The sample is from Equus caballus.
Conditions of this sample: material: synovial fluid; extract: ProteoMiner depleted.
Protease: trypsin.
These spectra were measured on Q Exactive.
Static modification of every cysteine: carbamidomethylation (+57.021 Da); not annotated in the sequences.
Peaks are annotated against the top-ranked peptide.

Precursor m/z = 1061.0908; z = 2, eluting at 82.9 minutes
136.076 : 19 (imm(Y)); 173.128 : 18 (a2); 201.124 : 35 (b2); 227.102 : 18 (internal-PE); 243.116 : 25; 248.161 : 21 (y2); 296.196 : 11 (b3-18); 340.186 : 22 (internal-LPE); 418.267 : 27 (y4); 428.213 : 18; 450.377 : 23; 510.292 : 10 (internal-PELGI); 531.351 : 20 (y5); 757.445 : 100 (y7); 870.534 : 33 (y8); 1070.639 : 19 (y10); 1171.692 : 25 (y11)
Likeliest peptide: LSISGTYDLTSILPELGITK
Estimated probability: 0.90
Modified residues: none | Chemical formula: C96H161N21O32 | Theoretical neutral mass: 2120.1617 Da | Bonds covered: 8 of 19 | Observed mass: 2120.167 Da